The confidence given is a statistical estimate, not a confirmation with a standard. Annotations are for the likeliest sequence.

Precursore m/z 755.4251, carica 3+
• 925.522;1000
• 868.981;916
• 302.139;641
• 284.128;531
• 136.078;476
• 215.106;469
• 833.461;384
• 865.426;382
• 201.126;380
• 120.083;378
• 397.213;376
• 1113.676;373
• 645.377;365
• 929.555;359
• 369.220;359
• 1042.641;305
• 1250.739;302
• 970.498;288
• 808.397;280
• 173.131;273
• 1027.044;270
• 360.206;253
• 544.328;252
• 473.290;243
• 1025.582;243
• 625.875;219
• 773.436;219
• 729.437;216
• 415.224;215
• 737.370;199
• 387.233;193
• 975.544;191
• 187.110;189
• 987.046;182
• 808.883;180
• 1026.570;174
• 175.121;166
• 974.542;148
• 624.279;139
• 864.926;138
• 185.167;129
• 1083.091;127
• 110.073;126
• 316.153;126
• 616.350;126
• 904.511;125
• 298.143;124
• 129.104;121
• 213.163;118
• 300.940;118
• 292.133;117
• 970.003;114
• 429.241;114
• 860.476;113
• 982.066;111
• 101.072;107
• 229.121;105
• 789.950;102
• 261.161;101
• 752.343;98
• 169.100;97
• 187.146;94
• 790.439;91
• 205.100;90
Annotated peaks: 101.072 Q immonium; 110.073 H immonium; 173.131 int(SI-CO); 175.121 y1; 187.110 a2; 201.126 int(SI); 215.106 b2; 284.128 b3-H2O; 298.143 int(DSI-H2O); 302.139 b3; 316.153 int(DSI); 397.213 b4-H2O; 415.224 b4; 429.241 int(DSII); 616.350 y5; 625.875 y11 2+; 729.437 y6; 789.950 y14 2+; 833.461 y15 2+; 868.981 y16 2+; 925.522 y17 2+; 929.555 y8; 982.066 y18 2+; 1025.582 y19 2+; 1042.641 y9; 1083.091 y20 2+; 1113.676 y10; 1250.739 y11
Interpretation: VDSIIASNDVHALSILQEALR
ID confidence: 0.99
Other candidates: none in contention
Modified residues: none | Chemical formula: C98H166N28O33 | Calculated monoisotopic mass: 2263.2172 Da | Matched intensity: 55% | Bonds covered: 14 of 20 | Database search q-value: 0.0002 | Source protein: LacI family DNA-binding transcriptional regulator (RAK27_09720, A0AAW9JR36) | Location: 229-249 | Neutral mass: 2263.253 Da | Stretches of unproven order: N8-V10, S14-I15, Q17-L20

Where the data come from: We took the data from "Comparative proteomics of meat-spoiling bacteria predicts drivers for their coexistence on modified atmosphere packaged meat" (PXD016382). The sample: material: bacterial cells; medium: meat simulation medium; time: exponential growth phase. Digestion protease: trypsin. Tandem mass spectra were obtained on Q Exactive HF-X by means of HCD fragmentation.